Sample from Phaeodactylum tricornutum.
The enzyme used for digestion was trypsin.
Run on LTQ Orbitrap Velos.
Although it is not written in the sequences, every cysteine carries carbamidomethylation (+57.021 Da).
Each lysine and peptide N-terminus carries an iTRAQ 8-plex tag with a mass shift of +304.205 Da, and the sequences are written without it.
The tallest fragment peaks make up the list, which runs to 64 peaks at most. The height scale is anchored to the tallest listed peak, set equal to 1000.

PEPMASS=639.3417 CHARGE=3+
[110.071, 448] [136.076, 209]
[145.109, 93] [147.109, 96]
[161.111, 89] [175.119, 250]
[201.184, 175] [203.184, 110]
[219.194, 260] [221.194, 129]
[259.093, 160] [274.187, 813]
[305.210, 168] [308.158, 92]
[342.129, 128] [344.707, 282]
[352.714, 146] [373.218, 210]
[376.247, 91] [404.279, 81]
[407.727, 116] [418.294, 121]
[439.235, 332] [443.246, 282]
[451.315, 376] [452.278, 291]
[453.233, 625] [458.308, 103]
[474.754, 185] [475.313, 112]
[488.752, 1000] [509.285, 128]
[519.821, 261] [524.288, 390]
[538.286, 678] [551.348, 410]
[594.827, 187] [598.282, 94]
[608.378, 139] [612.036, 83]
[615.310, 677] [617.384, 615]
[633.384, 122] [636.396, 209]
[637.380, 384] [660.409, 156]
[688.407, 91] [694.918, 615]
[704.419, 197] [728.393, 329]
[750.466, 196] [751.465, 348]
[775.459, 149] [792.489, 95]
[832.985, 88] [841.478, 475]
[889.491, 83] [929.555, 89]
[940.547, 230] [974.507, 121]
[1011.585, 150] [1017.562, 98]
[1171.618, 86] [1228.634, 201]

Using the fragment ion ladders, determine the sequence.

The precursor at m/z 639.3417 with charge 3+ has a neutral mass of 1915.003 Da.

From the C-terminus, the y series, with water plus one proton (19.018) as its origin:
y1 175.119: +156.101 = R
y2 274.187: +99.068 = V
y 615.310: +341.123 = a gap, not read here
y 728.393: +113.083 = L/I
y 841.478: +113.085 = L/I
y 940.547: +99.069 = V
y 1011.585: +71.038 = A
y 1171.618: +160.033 = C(+57.02)
y 1228.634: +57.016 = G
What is left from the last y ion to MH+: 687.38 = a gap, not read here

Beginning at a proton (1.007), read the b ions from the N-terminus:
b1 452.278: +451.271 = F with the terminal +304.21
b2 551.348: +99.070 = V
b3 688.407: +137.059 = H

These steps get as far as FVHGCAVLL<341.123>VR, leaving the gaps open. L is written for L/I.

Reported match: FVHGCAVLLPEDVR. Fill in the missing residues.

341.123 Da is PED, whose residues add up to 341.122.
Calculated mass 1915.029 Da; observed 1915.003 Da.

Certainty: probable
Identified fragments: imm H (110.071) | y1 (175.119) | y2 (274.187) | tag ion (305.210) | y5^2 (308.158) | internal PED (342.129) | b3^2 (344.707) | b4^2 (373.218) | b1 (452.278) | b5^2 (453.233) | b6^2 (488.752) | b7^2 (538.286) | b2 (551.348) | b8^2 (594.827) | y5-NH3 (598.282) | y5 (615.310) | a3 (660.409) | b3 (688.407) | y6 (728.393) | y7 (841.478) | y8 (940.547) | y9 (1011.585) | y10 (1171.618) | y11 (1228.634)